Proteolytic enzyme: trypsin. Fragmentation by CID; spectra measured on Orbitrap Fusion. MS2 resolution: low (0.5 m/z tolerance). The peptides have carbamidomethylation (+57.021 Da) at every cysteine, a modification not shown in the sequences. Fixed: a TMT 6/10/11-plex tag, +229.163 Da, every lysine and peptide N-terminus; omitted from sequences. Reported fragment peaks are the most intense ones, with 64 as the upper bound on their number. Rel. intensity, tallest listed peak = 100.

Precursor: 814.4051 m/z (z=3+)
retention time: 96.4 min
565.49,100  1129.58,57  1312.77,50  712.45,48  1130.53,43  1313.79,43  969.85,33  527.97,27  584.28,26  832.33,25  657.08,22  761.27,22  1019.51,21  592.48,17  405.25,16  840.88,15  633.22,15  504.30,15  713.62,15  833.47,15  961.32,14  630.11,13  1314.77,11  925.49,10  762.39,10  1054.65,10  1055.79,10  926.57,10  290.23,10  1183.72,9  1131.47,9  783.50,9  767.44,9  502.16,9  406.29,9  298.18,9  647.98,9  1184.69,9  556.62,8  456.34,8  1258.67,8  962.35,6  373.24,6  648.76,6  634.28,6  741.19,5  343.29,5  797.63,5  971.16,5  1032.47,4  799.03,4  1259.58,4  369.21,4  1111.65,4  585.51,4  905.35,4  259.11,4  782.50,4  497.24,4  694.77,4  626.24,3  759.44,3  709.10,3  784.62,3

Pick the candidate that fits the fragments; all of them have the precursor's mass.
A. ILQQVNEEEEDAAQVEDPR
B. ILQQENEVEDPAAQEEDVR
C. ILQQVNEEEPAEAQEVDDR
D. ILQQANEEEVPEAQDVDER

C.

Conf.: 0.99
Fragment matches:
290.23 y2 +DR
405.25 y3 +D
504.30 y4 +V
633.22 y5 +E
761.27 y6 +Q
832.33 y7 +A
961.32 y8 +E
1032.47 y9 +A
1129.58 y10 +P
565.49 y10²⁺
1258.67 y11 +E
630.11 y11²⁺
343.29 b1 +I
456.34 b2 +L
584.28 b3 +Q
712.45 b4 +Q
925.49 b6 +VN
1054.65 b7 +E
527.97 b7²⁺
1183.72 b8 +E
592.48 b8²⁺
1312.77 b9 +E
657.08 b9²⁺
741.19 b11²⁺ +PA
840.88 b13²⁺ +EA
969.85 b15²⁺ +QE
1019.51 b16²⁺ +V
647.98 b9-H2O²⁺
783.50 a5
634.28 y5 M+1
713.62 b4 M+1
762.39 y6 M+1
833.47 y7 M+1
962.35 y8 M+1
1130.53 y10 M+1
1184.69 b8 M+1
1259.58 y11 M+1
1313.79 b9 M+1